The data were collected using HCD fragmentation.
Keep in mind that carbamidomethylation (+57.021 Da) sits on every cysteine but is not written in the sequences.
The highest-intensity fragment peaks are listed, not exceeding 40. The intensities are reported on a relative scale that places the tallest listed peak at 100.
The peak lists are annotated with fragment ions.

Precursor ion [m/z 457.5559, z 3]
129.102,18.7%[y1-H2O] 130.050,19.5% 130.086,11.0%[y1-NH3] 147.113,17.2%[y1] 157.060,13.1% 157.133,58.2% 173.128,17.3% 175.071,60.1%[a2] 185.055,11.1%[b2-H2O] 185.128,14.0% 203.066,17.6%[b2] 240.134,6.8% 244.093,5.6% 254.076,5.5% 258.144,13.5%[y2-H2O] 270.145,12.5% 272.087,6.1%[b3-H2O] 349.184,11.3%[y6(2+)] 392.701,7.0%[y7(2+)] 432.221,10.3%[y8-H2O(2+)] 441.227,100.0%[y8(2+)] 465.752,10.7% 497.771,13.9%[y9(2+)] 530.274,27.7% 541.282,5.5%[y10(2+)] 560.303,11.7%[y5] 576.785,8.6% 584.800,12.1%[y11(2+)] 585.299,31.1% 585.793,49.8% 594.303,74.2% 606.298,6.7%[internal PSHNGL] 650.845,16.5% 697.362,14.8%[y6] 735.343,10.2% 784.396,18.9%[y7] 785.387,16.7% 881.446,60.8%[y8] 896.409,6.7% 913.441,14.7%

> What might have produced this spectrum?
{"DSSSLPSHNGLEK": "very strong"}

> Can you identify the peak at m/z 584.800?
The signal at m/z 584.800 corresponds to y11(2+), namely the last 11 residues (SSLPSHNGLEK), charge 2+.

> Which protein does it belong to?
Beta-taxilin (TXLNB, Q8N3L3), residues 20 to 32.